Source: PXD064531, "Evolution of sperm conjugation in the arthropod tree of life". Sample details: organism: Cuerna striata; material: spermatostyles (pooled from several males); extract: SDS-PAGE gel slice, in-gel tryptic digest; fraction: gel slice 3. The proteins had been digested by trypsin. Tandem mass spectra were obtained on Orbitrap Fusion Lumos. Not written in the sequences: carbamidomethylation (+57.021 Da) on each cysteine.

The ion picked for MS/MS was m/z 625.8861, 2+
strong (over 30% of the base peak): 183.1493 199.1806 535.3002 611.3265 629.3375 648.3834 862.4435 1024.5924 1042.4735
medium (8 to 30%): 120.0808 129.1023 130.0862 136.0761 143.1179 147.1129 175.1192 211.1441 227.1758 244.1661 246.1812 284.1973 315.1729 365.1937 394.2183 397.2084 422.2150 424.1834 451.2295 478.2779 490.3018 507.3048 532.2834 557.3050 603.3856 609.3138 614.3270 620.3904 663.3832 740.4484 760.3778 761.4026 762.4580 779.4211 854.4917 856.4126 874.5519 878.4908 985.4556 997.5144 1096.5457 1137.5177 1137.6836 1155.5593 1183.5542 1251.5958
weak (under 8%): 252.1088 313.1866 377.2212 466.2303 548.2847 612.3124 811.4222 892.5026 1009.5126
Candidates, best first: {"LIGINHILMVK": "confident"}
Chemical formula: C58H103N15O13S | Explained intensity: 33% | Backbone bonds with an ion: 10 of 10 | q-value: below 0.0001
Peak assignments:
y1-H2O 129.1023
y1-NH3 130.0862
y1 147.1129
a2 199.1806
b2 227.1758
y2 246.1812
b3 284.1973
int(INH) 365.1937
y3 377.2212
int(GINH) 422.2150
int(INHI) 478.2779
y4 490.3018
y5 603.3856
a6 620.3904
b6 648.3834
y6 740.4484
y7 854.4917
b8 874.5519
y9 1024.5924
y10 1137.6836
Probably co-isolated: GVSFTFGPDAVR (2+), giving y1 175.1192, y5 557.3050, y6 614.3270, y8 862.4435, y9 1009.5126, y10 1096.5457